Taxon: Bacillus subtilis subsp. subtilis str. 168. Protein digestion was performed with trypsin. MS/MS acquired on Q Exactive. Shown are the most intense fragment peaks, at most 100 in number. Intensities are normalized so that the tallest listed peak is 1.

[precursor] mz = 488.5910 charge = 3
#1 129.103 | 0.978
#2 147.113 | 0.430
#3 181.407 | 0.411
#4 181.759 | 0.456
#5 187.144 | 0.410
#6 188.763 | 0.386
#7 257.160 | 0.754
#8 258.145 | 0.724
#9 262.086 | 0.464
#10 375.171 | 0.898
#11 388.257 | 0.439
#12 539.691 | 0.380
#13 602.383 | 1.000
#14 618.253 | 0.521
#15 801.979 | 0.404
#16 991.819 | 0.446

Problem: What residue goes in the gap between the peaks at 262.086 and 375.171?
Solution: The step is 113.085; leucine or isoleucine (L/I) has residue mass 113.084 and matches it.

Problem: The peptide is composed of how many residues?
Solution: The peptide has 12 residues.

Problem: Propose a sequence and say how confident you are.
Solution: M(+15.99)NIQDMILTLQK (confident, 99%)

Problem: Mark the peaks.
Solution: 147.113 is y1 | 388.257 is y3 | 602.383 is y5 | 262.086 is b2 | 375.171 is b3 | 618.253 is b5 | 129.103 is y1-H2O | 257.160 is y2-H2O | 258.145 is y2-NH3

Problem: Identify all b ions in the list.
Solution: b2, b3 and b5.

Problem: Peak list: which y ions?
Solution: y1, y3 and y5.

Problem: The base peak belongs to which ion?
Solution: Ion y5 is the peak at m/z 602.383: the last 5 residues (LTLQK), charge 1+.

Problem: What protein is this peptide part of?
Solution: Glycine--tRNA ligase alpha subunit (glyQ, P54380), residues 1 to 12.